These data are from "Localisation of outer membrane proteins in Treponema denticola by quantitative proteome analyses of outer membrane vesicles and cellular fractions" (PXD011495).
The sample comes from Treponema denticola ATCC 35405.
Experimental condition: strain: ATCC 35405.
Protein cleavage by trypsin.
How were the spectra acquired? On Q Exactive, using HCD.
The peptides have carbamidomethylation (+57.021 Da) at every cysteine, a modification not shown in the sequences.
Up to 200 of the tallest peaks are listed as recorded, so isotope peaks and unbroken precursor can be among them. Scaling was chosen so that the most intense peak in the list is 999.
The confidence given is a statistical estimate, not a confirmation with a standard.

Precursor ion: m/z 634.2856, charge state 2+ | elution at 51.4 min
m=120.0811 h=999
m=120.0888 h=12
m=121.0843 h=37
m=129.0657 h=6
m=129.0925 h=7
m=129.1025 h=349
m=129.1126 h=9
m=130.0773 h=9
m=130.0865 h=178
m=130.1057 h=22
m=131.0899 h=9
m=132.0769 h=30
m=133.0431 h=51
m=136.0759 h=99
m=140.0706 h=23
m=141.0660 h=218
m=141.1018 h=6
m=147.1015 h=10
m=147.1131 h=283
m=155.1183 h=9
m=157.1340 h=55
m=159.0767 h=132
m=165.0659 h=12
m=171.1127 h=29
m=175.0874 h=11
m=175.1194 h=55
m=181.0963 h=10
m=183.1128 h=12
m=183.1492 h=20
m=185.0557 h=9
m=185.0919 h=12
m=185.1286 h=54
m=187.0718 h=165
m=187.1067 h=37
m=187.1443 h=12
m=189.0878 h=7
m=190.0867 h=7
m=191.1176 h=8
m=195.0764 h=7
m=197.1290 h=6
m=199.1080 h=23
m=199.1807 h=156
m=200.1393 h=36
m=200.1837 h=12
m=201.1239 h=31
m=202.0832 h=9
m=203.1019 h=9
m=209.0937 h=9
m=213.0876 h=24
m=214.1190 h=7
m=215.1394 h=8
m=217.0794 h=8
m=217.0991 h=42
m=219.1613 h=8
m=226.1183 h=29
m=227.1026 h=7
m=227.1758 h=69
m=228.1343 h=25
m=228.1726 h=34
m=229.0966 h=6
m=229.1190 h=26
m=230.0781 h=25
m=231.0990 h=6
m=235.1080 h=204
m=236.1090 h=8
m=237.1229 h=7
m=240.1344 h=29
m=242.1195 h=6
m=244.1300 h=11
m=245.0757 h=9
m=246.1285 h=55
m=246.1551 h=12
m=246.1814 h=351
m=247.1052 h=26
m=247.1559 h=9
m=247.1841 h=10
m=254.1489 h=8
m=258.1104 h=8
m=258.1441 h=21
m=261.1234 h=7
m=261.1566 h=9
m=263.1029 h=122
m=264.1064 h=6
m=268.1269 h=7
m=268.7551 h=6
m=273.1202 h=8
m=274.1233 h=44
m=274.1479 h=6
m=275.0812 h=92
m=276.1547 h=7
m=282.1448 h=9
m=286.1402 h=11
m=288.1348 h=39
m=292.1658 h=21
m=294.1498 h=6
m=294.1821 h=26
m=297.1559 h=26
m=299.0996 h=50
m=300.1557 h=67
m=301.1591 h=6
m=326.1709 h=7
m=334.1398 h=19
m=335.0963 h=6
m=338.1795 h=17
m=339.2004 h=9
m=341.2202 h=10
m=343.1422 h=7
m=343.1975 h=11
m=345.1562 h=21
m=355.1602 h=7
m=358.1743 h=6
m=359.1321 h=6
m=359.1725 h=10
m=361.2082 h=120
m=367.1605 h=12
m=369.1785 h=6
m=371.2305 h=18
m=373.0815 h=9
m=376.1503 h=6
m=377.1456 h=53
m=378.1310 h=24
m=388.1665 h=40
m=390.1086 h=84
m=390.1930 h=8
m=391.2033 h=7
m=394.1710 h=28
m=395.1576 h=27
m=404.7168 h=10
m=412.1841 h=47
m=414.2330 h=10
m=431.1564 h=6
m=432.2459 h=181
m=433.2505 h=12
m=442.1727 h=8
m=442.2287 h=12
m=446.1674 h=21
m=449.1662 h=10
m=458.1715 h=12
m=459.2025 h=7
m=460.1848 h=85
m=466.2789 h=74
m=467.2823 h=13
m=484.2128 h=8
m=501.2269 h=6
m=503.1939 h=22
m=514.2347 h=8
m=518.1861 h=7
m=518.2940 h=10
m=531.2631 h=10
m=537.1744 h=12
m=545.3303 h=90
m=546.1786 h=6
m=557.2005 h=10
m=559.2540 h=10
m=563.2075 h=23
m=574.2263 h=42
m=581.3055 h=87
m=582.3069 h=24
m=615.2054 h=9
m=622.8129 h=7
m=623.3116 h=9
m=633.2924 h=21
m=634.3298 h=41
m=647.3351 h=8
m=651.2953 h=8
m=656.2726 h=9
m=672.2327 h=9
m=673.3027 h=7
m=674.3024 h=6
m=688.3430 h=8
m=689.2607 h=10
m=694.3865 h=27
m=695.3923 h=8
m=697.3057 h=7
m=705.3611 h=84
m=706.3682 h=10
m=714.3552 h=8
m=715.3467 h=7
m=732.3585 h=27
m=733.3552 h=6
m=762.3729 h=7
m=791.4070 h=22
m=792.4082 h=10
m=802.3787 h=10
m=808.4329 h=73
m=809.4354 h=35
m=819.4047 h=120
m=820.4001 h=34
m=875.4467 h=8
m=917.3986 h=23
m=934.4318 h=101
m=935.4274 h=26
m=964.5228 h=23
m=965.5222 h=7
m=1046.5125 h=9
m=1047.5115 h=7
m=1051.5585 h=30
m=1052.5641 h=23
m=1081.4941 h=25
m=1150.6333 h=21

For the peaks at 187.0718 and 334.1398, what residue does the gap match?
The separation is 147.0680, consistent with phenylalanine (F) at residue mass 147.0684.

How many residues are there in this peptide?
11 amino acid residues.

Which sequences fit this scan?
ADFDNCIADVK
Estimated probability: 99%

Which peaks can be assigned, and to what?
120.0811  Imm-F
121.0843  Imm-F M+1
129.1025  y1-H2O
130.0865  y1-NH3
131.0899  y1-NH3 M+1
133.0431  Imm-C(cam)
147.1131  y1
157.1340  internal-IA-CO
159.0767  a2
185.1286  internal-IA
187.0718  b2
202.0832  internal-DN-CO
228.1726  y2-H2O
230.0781  internal-DN
235.1080  internal-DF-CO
236.1090  internal-DF-CO M+1
246.1285  internal-CI-CO
246.1814  y2
247.1841  y2 M+1
263.1029  internal-DF
264.1064  internal-DF M+1
274.1233  internal-CI
275.0812  internal-NC
286.1402  internal-ADV
300.1557  internal-IAD
301.1591  internal-IAD M+1
334.1398  b3
343.1975  y3-H2O
361.2082  y3
377.1456  internal-FDN
378.1310  internal-DFD
388.1665  internal-NCI
390.1086  internal-DNC
414.2330  y4-H2O
431.1564  b4-H2O
432.2459  y4
433.2505  y4 M+1
449.1662  b4
459.2025  y8-NH3²⁺
460.1848  internal-CIAD
503.1939  internal-DNCI
537.1744  internal-FDNC
545.3303  y5
546.1786  b5-NH3
563.2075  b5
705.3611  y6
706.3682  y6 M+1
802.3787  y7-NH3
819.4047  y7
917.3986  y8-NH3
934.4318  y8
935.4274  y8 M+1
1081.4941  y9

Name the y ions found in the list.
y1, y2, y3, y4, y5, y6, y7, y8 and y9.

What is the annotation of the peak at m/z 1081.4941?
m/z 1081.4941: y9, the last 9 residues (FDNCIADVK), charge 1+.

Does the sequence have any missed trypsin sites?
None.